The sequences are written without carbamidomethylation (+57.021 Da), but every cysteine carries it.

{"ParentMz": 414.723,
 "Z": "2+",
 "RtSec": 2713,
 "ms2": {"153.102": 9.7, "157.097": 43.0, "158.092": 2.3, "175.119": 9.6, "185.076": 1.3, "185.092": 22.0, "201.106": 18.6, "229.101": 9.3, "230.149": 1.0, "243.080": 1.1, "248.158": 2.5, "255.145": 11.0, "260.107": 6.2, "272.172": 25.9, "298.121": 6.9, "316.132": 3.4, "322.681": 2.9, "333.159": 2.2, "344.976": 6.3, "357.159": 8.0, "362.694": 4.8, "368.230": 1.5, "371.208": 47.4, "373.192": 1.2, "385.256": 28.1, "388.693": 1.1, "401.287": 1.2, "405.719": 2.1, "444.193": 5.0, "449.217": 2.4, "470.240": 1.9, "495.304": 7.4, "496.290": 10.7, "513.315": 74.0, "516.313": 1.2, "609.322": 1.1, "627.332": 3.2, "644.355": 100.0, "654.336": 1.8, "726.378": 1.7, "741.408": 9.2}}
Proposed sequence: SPMQIPR
Estimated confidence: 99%
Elemental formula: C35H61N11O10S | Calculated monoisotopic mass: 827.4324 Da | Intensity explained: 93% | Backbone bonds with an ion: 6 of 6 | Protein match: Large ribosomal subunit protein uL5 (rplE, O67568) | Species: Aquifex aeolicus | Precursor neutral mass: 827.431 Da
Peak assignments: 157.097 a2, 158.092 y1-NH3, 175.119 y1, 185.092 b2, 201.106 PM-CO internal, 229.101 PM internal, 255.145 y2-NH3, 260.107 MQ internal, 272.172 y2, 298.121 b3-H2O, 316.132 b3, 322.681 y5 2+, 357.159 PMQ internal, 362.694 y6-NH3 2+, 368.230 y3-NH3, 371.208 y6 2+, 373.192 MQI internal, 385.256 y3, 405.719 precursor-H2O 2+, 444.193 b4, 470.240 PMQI internal, 495.304 y4-H2O, 496.290 y4-NH3, 513.315 y4, 627.332 y5-NH3, 644.355 y5, 741.408 y6

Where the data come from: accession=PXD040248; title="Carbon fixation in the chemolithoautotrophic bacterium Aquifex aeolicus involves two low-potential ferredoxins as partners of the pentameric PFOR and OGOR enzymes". Taxonomy: Aquifex aeolicus. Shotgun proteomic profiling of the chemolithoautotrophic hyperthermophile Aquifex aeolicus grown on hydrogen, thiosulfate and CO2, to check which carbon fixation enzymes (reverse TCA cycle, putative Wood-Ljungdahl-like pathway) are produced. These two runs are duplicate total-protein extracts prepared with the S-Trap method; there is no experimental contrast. Digestion protease: trypsin. Mass spectrometer Q Exactive, fragmentation HCD.